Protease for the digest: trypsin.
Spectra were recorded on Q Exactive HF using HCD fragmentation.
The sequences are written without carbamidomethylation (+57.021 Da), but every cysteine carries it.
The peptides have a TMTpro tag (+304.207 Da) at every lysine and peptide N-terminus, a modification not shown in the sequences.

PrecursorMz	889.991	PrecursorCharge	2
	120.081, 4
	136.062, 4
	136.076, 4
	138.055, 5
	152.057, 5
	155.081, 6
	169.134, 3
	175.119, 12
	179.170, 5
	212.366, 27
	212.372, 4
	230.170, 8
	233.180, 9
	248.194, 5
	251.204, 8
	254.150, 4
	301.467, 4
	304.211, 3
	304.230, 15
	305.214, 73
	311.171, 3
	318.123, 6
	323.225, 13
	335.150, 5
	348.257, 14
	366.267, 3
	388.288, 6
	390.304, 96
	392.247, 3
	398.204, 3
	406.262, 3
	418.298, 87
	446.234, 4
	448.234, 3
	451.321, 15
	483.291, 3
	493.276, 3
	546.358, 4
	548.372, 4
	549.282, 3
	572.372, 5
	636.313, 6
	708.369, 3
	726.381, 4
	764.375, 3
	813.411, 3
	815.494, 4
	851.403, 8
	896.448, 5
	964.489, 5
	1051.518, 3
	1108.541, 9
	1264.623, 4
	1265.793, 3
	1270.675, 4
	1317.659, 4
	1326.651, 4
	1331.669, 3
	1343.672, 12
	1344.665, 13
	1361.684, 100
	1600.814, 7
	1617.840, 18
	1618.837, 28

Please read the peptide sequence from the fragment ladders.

A precursor at m/z 889.991 with charge 2+ means a neutral mass of 1777.967 Da.

y ions: C-terminus first, starting mass water plus a proton (19.018):
y1 175.119: +156.101 = R
y2 335.150: +160.031 = C(+57.02)
y3 448.234: +113.084 = L/I
y4 549.282: +101.048 = T
y5 636.313: +87.031 = S
y6 764.375: +128.062 = Q
y7 851.403: +87.028 = S
y8 964.489: +113.086 = L/I
y9 1051.518: +87.029 = S
y10 1108.541: +57.023 = G
y 1264.623: +156.082 = a gap (could be R, or G + V, in either order)
y 1361.684: +97.061 = P
Last y ion to MH+: 417.29 = L/I with the terminal +304.21

Here is the b series, read from the N-terminus and starting from a proton (1.007):
b1 418.298: +417.291 = L/I with the terminal +304.21
b3 572.372: +154.074 = a gap (could be G + P, in either order)
b 815.494: +243.122 = a gap (could be R + S, in either order)

b 572.372 plus y 1264.623 differs from the neutral mass plus two protons by 57.01 = G
b 572.372 plus y 1108.541 differs from the neutral mass plus two protons by 99.07 = V

The spectrum is assigned to IPGVGSLSQSTICR, calculated mass 1777.968 Da. The masses do not tell L from I, so that choice is not read from the ladders.

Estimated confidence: 99%
What each peak is: 155.081 = int PG | 175.119 = y1 | 254.150 = int PGV | 305.214 = cleaved tag | 311.171 = int PGVG | 318.123 = y2-NH3 | 335.150 = y2 | 390.304 = a1 | 398.204 = int PGVGS | 418.298 = b1 | 448.234 = y3 | 549.282 = y4 | 572.372 = b3 | 636.313 = y5 | 764.375 = y6 | 815.494 = b6 | 851.403 = y7 | 964.489 = y8 | 1051.518 = y9 | 1108.541 = y10 | 1264.623 = y12 | 1343.672 = y13-H2O | 1344.665 = y13-NH3 | 1361.684 = y13